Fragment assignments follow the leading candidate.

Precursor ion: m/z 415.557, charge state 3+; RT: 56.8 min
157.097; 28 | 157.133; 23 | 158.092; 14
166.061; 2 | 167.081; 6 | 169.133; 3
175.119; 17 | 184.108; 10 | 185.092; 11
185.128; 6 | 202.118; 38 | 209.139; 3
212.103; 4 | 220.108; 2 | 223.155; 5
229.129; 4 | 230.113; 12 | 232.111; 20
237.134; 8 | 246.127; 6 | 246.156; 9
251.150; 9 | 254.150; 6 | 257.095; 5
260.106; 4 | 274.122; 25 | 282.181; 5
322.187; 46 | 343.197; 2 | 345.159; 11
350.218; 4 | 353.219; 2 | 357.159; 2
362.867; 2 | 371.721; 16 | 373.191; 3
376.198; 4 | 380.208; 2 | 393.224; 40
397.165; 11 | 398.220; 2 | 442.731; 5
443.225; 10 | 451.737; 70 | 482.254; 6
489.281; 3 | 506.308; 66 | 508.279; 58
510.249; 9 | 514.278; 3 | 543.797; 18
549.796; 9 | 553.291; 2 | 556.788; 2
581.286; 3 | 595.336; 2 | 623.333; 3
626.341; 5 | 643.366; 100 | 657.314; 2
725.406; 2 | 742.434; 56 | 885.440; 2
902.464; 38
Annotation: y1 175.12, y2 246.16, y3 393.22, y4 506.31, y5 643.37, y5^2 322.19, y6 742.43, y6^2 371.72, y7 902.46, y7^2 451.74, y8^2 508.28, y9^2 543.80, y9^3 362.87, b2 230.11, b3 343.20, y1-17 158.09, y2-17 229.13, y3-17 376.20, y4-17 489.28, y5-17 626.34, y6-17 725.41, y7-17 885.44, y7-17^2 443.23, b2-18 212.10, a2 202.12, internal-AL-28 157.13, internal-AL 185.13, internal-VH-28 209.14, internal-HL-28 223.16, internal-C(+57.02)V-28 232.11, internal-VH 237.13, internal-LC(+57.02)-28 246.13, internal-HL 251.15, internal-C(+57.02)V 260.11, internal-LC(+57.02) 274.12, internal-ALC(+57.02) 345.16, internal-VHL 350.22, internal-LC(+57.02)V 373.19, internal-C(+57.02)VH 397.17, internal-HLF 398.22, internal-LC(+57.02)VH 510.25
Best candidate: (+57.02)-TALC(+57.02)VHLFAR - strong, 90%
Neutral mass: 1243.649 Da
Residues whose order the peaks leave open: none

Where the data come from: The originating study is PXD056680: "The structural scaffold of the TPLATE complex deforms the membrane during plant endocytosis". The sample under study is from Arabidopsis thaliana. The study determines the structure and flexibility of the plant TPLATE endocytic complex by integrative structural approaches including crosslinking mass spectrometry. The protein sample was treated with trypsin for digestion.